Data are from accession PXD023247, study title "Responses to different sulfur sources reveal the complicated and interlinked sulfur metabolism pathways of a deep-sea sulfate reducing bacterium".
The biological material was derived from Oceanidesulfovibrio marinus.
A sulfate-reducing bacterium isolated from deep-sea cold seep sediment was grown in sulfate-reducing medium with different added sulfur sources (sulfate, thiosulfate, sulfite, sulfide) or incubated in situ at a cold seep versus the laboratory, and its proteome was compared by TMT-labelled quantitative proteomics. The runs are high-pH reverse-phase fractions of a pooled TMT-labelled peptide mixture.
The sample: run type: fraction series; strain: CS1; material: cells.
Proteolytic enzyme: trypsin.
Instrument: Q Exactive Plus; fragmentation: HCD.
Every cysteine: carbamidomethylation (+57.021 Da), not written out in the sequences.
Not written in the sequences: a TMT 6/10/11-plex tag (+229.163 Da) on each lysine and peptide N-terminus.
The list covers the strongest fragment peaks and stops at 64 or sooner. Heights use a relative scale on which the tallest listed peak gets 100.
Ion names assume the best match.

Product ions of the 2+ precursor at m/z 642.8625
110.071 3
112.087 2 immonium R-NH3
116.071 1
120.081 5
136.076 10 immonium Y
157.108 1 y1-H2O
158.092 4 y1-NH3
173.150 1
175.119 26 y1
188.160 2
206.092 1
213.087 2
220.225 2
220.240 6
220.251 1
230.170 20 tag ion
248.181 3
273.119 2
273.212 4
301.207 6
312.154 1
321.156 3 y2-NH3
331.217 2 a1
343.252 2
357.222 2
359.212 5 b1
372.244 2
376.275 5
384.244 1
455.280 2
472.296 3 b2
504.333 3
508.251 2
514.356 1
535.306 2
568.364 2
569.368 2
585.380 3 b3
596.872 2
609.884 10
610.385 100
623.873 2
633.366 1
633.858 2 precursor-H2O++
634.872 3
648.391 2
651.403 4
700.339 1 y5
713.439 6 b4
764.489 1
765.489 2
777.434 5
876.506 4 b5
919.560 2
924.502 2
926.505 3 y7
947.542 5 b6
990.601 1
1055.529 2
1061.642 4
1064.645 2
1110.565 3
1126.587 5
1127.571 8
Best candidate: ELLQYAYR 0.99
Molecular formula: C57[13C]4H94N13[15N]O16
Calculated monoisotopic mass: 1283.7077 Da
Precursor error: +2.2 ppm
Intensity explained: 31%
Bonds covered: 7 of 7
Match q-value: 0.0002
From protein: Phenylacetate--CoA ligase (DQK91_10110, A0A6P1ZHX6)
Taxon: Oceanidesulfovibrio marinus
Order taken from the database: none